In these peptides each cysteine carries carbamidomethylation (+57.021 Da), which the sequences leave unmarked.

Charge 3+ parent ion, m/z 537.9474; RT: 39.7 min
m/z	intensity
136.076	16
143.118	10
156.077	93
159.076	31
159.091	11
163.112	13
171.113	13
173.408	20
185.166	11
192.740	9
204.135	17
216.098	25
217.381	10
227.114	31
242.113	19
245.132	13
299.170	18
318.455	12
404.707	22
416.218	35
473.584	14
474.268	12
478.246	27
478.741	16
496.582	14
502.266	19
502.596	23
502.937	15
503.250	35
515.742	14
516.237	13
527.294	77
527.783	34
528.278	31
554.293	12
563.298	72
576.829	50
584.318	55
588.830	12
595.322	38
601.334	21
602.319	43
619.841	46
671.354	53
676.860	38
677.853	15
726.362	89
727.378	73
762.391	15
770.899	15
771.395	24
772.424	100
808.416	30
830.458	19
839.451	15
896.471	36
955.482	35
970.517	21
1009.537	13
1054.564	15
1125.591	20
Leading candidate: ASTNLAVFHSPFLAH (prob. 99%)
Mods: none
Explained intensity: 49%
Bonds covered: 12 of 14
Source protein: Endolytic murein transglycosylase (mltG, A0A0D8FXI7)
Location: 140-154
Taxon: Ferrimicrobium acidiphilum
Order taken from the database: L5-A6, F12-L13
Ion assignments:
* 156.077 = y1+
* 227.114 = y2+
* 584.318 = y5+
* 671.354 = y6+
* 808.416 = y7+
* 404.707 = y7++
* 955.482 = y8+
* 478.246 = y8++
* 1054.564 = y9+
* 527.783 = y9++
* 619.841 = y11++
* 676.860 = y12++
* 727.378 = y13++
* 770.899 = y14++
* 159.076 = b2+
* 1125.591 = b11+
* 563.298 = b11++
* 762.391 = y14-NH3++
* 242.113 = b3-H2O+
* 554.293 = b11-H2O++
* 143.118 = internal AV-CO
* 171.113 = internal AV
* 216.098 = internal TN
* 299.170 = internal NLA
* 416.218 = internal STNL
* 771.395 = y14++ iso1

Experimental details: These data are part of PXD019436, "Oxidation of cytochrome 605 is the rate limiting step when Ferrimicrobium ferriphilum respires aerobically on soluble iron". The material is from Ferrimicrobium acidiphilum DSM 19497. Experimental condition: strain: DSM 19497; material: cells. Protease used: trypsin. Spectra were recorded on Orbitrap Fusion using HCD fragmentation.